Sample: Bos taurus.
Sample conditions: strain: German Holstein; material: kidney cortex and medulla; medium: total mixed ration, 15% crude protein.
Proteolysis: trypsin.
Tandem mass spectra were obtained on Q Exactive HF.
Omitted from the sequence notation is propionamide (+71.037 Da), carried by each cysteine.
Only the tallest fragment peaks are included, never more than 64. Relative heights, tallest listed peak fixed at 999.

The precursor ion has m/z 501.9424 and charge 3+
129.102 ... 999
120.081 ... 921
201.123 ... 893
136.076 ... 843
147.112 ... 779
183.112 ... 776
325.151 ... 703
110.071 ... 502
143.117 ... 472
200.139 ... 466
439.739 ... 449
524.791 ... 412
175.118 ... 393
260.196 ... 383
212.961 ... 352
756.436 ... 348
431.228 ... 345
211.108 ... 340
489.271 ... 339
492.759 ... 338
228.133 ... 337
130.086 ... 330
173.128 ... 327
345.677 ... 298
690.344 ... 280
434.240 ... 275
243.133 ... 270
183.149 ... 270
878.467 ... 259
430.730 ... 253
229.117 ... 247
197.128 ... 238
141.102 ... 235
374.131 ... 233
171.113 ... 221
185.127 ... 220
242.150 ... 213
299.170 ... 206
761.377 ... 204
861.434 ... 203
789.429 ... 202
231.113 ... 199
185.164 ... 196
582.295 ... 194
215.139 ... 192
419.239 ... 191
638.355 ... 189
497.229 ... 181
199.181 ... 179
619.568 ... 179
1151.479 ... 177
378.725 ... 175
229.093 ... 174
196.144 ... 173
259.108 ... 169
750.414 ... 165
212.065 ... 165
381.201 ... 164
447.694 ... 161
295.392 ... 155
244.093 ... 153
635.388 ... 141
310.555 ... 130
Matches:
1. EVNLAVQDAKAAFK, 99%
Chemical formula: C67H110N18O21 | Calculated monoisotopic mass: 1502.8093 Da | Precursor error: -2.6 ppm | Bonds covered: 8 of 13 | Source protein: 4-trimethylaminobutyraldehyde dehydrogenase (ALDH9A1, Q2KJH9) | Protein positions: 50-63 | Protein's organism: Bos taurus | Precursor neutral mass: 1502.805 Da
Assigned peaks: 147.11 = y1; 183.11 = y3++; 635.39 = y6; 750.41 = y7; 878.47 = y8; 439.74 = y8++; 489.27 = y9++; 524.79 = y10++; 638.36 = y12++; 229.12 = b2; 129.10 = y1-H2O; 130.09 = y1-NH3; 861.43 = y8-NH3; 430.73 = y8-H2O++; 431.23 = y8-NH3++; 211.11 = b2-H2O; 325.15 = b3-H2O; 201.12 = a2; 299.17 = int NLA; 120.08 = F immonium